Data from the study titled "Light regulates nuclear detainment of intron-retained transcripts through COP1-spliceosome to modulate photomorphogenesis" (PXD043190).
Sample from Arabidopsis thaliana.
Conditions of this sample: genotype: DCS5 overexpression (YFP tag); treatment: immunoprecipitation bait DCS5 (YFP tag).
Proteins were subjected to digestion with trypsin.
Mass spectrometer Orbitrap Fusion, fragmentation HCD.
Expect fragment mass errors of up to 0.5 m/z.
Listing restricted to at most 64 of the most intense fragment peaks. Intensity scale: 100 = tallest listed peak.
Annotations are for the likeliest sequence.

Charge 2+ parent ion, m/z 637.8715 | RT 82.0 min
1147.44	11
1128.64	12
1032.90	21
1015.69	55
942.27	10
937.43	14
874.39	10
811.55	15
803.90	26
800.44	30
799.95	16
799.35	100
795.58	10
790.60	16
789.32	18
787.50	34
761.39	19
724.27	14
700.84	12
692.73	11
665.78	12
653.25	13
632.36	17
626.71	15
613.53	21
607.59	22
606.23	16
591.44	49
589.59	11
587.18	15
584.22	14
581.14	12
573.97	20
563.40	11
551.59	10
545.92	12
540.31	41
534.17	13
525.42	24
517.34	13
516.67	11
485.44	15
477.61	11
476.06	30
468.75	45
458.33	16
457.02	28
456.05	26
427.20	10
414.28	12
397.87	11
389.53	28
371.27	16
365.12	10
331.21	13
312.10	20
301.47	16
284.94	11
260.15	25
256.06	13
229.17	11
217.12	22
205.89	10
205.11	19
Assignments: y2 260.15 | y4 476.06 | b7 799.35 | b9 1015.69 | b10 1128.64 | y3-H2O 371.27
Candidates, best first:
1. TRKTIQASEIK, 40%
2. SGPLLAIFSELK, 15%
3. other, 45%
The fragments do not clearly separate these candidates.